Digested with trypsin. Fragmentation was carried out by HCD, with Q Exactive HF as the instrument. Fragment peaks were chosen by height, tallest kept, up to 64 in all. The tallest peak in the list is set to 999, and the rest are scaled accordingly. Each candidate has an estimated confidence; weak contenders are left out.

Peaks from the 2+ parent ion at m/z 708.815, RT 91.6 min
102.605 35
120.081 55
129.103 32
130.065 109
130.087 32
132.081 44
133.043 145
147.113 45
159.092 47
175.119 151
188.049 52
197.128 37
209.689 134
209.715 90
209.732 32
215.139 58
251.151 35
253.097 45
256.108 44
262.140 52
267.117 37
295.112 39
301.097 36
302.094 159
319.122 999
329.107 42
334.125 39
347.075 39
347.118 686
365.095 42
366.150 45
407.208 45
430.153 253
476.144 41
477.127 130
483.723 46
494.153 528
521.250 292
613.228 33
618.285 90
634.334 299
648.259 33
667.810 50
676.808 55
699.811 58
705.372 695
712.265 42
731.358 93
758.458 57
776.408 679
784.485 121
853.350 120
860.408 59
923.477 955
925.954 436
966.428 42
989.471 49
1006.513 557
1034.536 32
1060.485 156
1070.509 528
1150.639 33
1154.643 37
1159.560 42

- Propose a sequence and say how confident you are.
  1) C(cam)WM(ox)FAALNTMR: 99%

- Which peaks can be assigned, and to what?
    120.081 immonium F
  133.043 a1
  159.092 immonium W
  175.119 y1
  267.117 internal-M(ox)F-CO
  295.112 internal-M(ox)F
  319.122 a2
  329.107 b2-H2O
  334.125 internal-WM(ox)
  347.118 b2
  366.150 internal-M(ox)FA
  407.208 y3
  430.153 b3-CH4SO
  476.144 b3-H2O
  494.153 b3
  521.250 y4
  634.334 y5
  648.259 b5-CH4SO
  699.811 precursor-H2O++
  705.372 y6
  712.265 b5
  776.408 y7
  923.477 y8
  1006.513 y9-CH4SO
  1070.509 y9
Probable co-eluting peptide: HLPEDM(ox)NLVAEEIDEQAR, 3+, precursor 709.00. Ions: b2 251.151, y5 618.285, b7 853.350, y7 860.408, y9 1060.485, y10 1159.560